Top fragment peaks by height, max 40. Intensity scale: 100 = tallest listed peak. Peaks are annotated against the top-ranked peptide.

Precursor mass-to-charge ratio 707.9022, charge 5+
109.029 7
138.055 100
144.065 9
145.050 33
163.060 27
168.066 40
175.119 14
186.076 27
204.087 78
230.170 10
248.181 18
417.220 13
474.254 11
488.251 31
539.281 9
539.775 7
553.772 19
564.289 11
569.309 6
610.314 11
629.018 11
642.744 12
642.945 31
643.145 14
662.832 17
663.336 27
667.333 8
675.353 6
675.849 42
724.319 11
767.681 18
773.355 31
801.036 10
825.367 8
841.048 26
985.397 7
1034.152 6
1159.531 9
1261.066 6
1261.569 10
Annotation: y1 175.119 | y4 417.220 | y5 564.289 | y6 724.319 | y7 825.367 | y8 985.397 | b6++ 488.251 | b7++ 553.772 | b8++ 610.314 | b9++ 667.333 | HexNAc fragment oxonium 138.055 | HexNAc fragment oxonium 144.065 | HexNAc-2H2O oxonium 168.066 | HexNAc-H2O oxonium 186.076 | HexNAc oxonium 204.087 | Y0+++ 773.355 | Y1+++ 841.048 | Y0++ 1159.531 | Y1++ 1261.066 | cleaved tag 230.170 | Y1++ M+1 1261.569
Sequences that fit:
1. [TMT6plex]-RHEEGHMLN[Glycan:HexNAc2Hex5]C[Carbamidomethyl]TC[Carbamidomethyl]FGQGR at M+1 (probable)
Modified residues: a TMT 6/10/11-plex tag on the N-terminus, an N-glycan of composition HexNAc2Hex5 on N9, carbamidomethylation on C10 and carbamidomethylation on C12
Calculated monoisotopic mass: 3533.4694 Da
Intensity explained: 61%
Source protein: Fibronectin (Fn1, P11276)
Species: Mus musculus
Measured neutral mass: 3534.475 Da (M+1 peak)

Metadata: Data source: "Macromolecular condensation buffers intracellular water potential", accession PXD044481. The material is from Mus musculus. The sample: material: primary lung fibroblasts; tmt channels: control, hypoosmotic, hyperosmotic, low temperature, high temperature (duplicates) mixed in one run. Proteins were proteolysed with trypsin. Mass spectrometer Q Exactive, fragmentation HCD.